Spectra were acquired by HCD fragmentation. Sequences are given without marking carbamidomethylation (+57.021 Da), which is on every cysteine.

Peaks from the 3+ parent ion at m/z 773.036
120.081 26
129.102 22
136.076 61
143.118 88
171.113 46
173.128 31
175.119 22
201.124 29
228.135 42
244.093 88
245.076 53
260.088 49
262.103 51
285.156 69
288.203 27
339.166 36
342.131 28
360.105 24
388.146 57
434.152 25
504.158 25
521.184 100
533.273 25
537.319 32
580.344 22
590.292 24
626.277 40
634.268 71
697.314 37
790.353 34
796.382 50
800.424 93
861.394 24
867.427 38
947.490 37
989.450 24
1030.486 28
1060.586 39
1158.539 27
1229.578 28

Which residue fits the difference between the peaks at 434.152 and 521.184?
A gap of 87.032 fits serine (S), residue mass 87.032.

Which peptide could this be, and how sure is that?
GINPDEAVAYGAAVQAGVLSGDQD
Certainty: high, 99%
Runners-up: none

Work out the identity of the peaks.
imm(Y) 136.076; a2 143.118; b2 171.113; int LS-CO 173.128; int LS 201.124; int IN 228.135; y2-H2O 244.093; y2-NH3 245.076; int SGD 260.088; y2 262.103; b3 285.156; int PDE 342.131; y3-NH3 360.105; int SGDQ 388.146; y4 434.152; y5-NH3 504.158; y5 521.184; b6 626.277; y6 634.268; b7 697.314; y8 790.353; b8 796.382; y9 861.394; b9 867.427; y10 989.450; b10 1030.486; b12 1158.539; b13 1229.578

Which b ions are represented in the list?
b2, b3, b6, b7, b8, b9, b10, b12 and b13.